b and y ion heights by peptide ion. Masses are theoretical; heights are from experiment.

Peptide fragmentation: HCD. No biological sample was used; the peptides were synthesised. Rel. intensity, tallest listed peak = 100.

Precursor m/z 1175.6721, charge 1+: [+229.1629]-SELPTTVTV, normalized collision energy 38
[219.134,3] (y2)
[317.202,14] (b1)
[446.245,100] (b2)
[559.329,46] (b3)
[656.382,5] (b4)
[757.429,8] (b5)
[858.477,10] (b6)
[957.545,2] (b7)
[1058.593,2] (b8)

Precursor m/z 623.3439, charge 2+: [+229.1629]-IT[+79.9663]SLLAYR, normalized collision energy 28
[175.119,58] (y1)
[338.182,19] (y2)
[343.254,36] (b1)
[409.219,32] (y3)
[522.303,22] (y4)
[524.268,41] (b2)
[611.300,6] (b3)
[635.388,11] (y5)
[722.420,100] (y6)
[724.384,11] (b4)
[837.468,15] (b5)
[903.434,2] (y7)
[908.506,15] (b6)
[1071.569,8] (b7)

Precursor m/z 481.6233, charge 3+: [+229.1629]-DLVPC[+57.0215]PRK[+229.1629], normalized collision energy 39
[315.218,12] (y3(2+))
[345.197,43] (b1)
[376.276,32] (y1)
[395.234,1] (y4(2+))
[443.760,35] (y5(2+))
[458.281,73] (b2)
[493.294,11] (y6(2+))
[534.297,4] (b7(2+))
[549.836,47] (y7(2+))
[557.350,100] (b3)
[629.430,2] (y3)
[654.402,1] (b4)
[814.433,5] (b5)
[886.513,17] (y5)
[985.581,1] (y6)

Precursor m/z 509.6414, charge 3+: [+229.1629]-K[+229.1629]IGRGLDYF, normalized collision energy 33
[166.086,100] (y1)
[294.218,25] (b1(2+))
[329.150,25] (y2)
[599.887,62] (b7(2+))
[681.419,12] (b8(2+))

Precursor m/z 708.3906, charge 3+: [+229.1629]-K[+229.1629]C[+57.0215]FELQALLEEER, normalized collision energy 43
[175.119,70] (y1)
[294.218,8] (b1(2+))
[304.162,58] (y2)
[374.233,19] (b2(2+))
[433.204,23] (y3)
[447.767,18] (b3(2+))
[512.289,100] (b4(2+))
[562.247,10] (y4)
[568.831,36] (b5(2+))
[587.428,7] (b1)
[632.860,86] (b6(2+))
[668.378,50] (b7(2+))
[675.331,18] (y5)
[724.920,12] (b8(2+))
[747.459,2] (b2)
[788.415,15] (y6)
[859.452,20] (y7)
[894.527,2] (b3)
[975.026,2] (b12(2+))
[987.511,11] (y8)
[1023.570,9] (b4)
[1100.595,11] (y9)
[1136.654,5] (b5)
[1229.637,5] (y10)
[1264.712,3] (b6)
[1335.750,1] (b7)
[1376.706,3] (y11)
[1536.736,3] (y12)

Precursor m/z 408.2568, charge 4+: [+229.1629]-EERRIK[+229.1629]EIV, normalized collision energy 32
[118.086,9] (y1)
[231.170,3] (y2)
[267.491,4] (b4(3+))
[322.682,2] (b3(2+))
[359.213,45] (b1)
[360.213,6] (y3)
[381.591,19] (y7(3+))
[400.732,2] (b4(2+))
[424.271,6] (b6(3+))
[424.605,100] (y8(3+))
[467.286,9] (b7(3+))
[488.255,8] (b2)
[493.832,3] (y6(2+))
[504.980,3] (b8(3+))
[830.555,1] (y5)

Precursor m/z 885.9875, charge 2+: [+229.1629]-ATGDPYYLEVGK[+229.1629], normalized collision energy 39
[301.207,14] (b1)
[376.276,10] (y1)
[402.255,10] (b2)
[433.297,26] (y2)
[459.276,6] (b3)
[532.366,19] (y3)
[574.303,100] (b4)
[661.408,13] (y4)
[671.356,3] (b5)
[774.492,12] (y5)
[834.419,10] (b6)
[937.556,7] (y6)
[997.483,9] (b7)
[1100.619,2] (y7)
[1110.567,5] (b8)
[1197.672,30] (y8)
[1239.609,8] (b9)
[1338.678,3] (b10)
[1369.720,1] (y10)